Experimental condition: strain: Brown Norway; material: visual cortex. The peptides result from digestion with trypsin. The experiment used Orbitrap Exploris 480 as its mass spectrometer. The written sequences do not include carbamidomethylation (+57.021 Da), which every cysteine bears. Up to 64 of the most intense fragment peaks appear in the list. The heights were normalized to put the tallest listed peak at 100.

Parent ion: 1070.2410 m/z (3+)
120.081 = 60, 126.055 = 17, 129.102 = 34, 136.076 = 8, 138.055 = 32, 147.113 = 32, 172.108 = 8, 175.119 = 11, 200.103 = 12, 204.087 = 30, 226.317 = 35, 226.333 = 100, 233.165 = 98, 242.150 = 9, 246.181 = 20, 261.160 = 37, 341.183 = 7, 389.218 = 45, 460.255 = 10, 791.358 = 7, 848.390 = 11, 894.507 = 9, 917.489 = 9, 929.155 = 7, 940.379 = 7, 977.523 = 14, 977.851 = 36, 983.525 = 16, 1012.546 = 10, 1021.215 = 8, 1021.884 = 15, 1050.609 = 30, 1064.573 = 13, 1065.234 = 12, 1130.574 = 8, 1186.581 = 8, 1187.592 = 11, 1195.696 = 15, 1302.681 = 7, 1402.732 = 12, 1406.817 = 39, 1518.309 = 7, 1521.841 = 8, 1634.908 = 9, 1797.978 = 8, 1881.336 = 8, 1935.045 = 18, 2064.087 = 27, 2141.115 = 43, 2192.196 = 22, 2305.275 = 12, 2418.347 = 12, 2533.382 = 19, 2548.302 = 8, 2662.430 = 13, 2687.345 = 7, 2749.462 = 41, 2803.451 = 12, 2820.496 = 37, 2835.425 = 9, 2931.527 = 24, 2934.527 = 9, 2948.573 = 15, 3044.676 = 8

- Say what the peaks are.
    147.113 y1
  246.181 y2
  894.507 y8
  1050.609 y9
  1406.817 y12
  1521.841 y13
  1797.978 y15
  1935.045 y16
  2064.087 y17
  2192.196 y18
  2305.275 y19
  2418.347 y20
  2533.382 y21
  2662.430 y22
  2749.462 y23
  2820.496 y24
  2948.573 y25
  983.525 y25 3+
  1021.215 y26 3+
  261.160 b2
  389.218 b3
  460.255 b4
  791.358 b7
  129.102 y1-H2O
  2803.451 y24-NH3
  2931.527 y25-NH3
  233.165 a2
  1064.573 precursor-NH3 3+
  172.108 internal QA-CO
  200.103 internal QA
  242.150 internal IQ
  120.081 immonium F
  136.076 immonium Y

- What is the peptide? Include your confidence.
  FIQASEDLLKEHYIDLKDRPFFSGLVK
Match confidence: very strong